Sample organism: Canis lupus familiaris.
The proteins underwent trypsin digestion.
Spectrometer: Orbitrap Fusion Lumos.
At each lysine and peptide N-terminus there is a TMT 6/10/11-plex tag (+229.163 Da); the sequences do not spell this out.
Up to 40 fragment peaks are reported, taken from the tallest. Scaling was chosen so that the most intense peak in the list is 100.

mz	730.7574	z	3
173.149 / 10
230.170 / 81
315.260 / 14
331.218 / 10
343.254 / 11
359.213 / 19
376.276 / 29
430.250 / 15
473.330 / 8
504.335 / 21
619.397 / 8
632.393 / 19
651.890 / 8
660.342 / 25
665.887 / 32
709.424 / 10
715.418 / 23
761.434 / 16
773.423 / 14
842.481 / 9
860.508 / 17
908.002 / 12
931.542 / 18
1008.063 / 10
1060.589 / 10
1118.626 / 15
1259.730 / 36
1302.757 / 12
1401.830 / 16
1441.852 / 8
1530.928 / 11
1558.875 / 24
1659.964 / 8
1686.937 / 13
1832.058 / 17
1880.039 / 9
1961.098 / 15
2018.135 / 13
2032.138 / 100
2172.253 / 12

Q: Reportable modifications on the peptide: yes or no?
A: None to report.

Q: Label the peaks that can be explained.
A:
376.276: y1 +K
504.335: y2 +Q
632.393: y3 +Q
761.434: y4 +E
860.508: y5 +V
931.542: y6 +A
1060.589: y7 +E
709.424: y8^2+ +K
1530.928: y9 +L
1659.964: y10 +E
1832.058: y12 +AT
359.213: b1 +E
430.250: b2 +A
660.342: b4 +TE
773.423: b5 +L
1259.730: b7 +KE
665.887: b8^2+ +A
715.418: b9^2+ +V
1558.875: b10 +E
1686.937: b11 +Q
908.002: b12^2+ +Q
331.218: a1
230.170: cleaved tag

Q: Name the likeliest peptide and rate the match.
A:
1) EATELKEAVEQQK, 99%

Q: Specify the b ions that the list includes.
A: b1, b2, b4, b5, b7, b8, b9, b10, b11 and b12.

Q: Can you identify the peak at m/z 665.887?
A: The identity of the m/z 665.887 peak is b8^2+: the first 8 residues (EATELKEA), charge 2+.